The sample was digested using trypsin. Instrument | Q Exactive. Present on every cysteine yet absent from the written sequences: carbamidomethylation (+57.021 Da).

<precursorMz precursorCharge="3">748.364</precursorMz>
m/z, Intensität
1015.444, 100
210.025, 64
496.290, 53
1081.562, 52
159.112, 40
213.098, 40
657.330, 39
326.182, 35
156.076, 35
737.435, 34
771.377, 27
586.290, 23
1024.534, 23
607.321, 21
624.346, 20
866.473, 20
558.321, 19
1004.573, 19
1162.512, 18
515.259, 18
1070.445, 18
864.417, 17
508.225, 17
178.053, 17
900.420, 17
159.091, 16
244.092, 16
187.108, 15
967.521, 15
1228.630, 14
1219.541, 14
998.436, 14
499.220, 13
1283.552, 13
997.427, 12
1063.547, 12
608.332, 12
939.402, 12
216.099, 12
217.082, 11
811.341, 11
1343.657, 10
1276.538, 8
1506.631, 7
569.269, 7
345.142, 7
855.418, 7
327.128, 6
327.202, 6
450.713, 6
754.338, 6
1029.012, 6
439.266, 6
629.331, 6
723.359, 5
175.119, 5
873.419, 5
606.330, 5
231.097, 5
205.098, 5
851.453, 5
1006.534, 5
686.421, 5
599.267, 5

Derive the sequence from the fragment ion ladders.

The precursor sits at m/z 748.364 with charge 3+, so the neutral mass is 2242.070 Da.

The y ladder begins at 19.018 (water plus a proton) and is read from the C-terminus:
y1 156.076: +137.058 = H
y2 213.098: +57.022 = G
y3 326.182: +113.084 = L/I
y4 439.266: +113.084 = L/I
y5 496.290: +57.024 = G
y6 624.346: +128.056 = Q
y7 737.435: +113.089 = L/I
y8 866.473: +129.038 = E
y9 967.521: +101.048 = T
y10 1024.534: +57.013 = G
y11 1081.562: +57.028 = G
y12 1228.630: +147.068 = F
y13 1343.657: +115.027 = D
The whole peptide (MH+) lies 899.42 above the last y ion, matching an unresolved gap

b series from the N-terminal end, starting value H+ (1.007):
b ion 515.259: +514.252 = an unresolved gap
b ion 586.290: +71.031 = A
b ion 657.330: +71.040 = A
b ion 771.377: +114.047 = N
b ion 900.420: +129.043 = E
b ion 1015.444: +115.024 = D
b ion 1162.512: +147.068 = F
b ion 1219.541: +57.029 = G

Sequence with mass gaps: [514.252 Da]AANEDFGGTELQGLLGH. Leu and Ile weigh the same, so both are written L.

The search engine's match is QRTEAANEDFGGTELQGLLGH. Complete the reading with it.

QRTE accounts for the 514.252 gap (calc. 514.250).
The peptide's calculated mass is 2242.061 Da.

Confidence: confident, 99%
Peak labels: 156.076 -> y1 | 205.098 -> int(FG) | 213.098 -> y2 | 216.099 -> int(GGT) | 231.097 -> int(TE) | 244.092 -> int(NE) | 326.182 -> y3 | 345.142 -> int(GGTE) | 439.266 -> y4 | 450.713 -> b8²⁺ | 496.290 -> y5 | 499.220 -> b9-H2O²⁺ | 508.225 -> b9²⁺ | 515.259 -> b4 | 569.269 -> b5-NH3 | 586.290 -> b5 | 607.321 -> y6-NH3 | 624.346 -> y6 | 657.330 -> b6 | 737.435 -> y7 | 771.377 -> b7 | 866.473 -> y8 | 900.420 -> b8 | 967.521 -> y9 | 997.427 -> b9-H2O | 998.436 -> b9-H2O+i | 1006.534 -> y10-H2O | 1015.444 -> b9 | 1024.534 -> y10 | 1063.547 -> y11-H2O | 1081.562 -> y11 | 1162.512 -> b10 | 1219.541 -> b11 | 1228.630 -> y12 | 1343.657 -> y13 | 1506.631 -> b14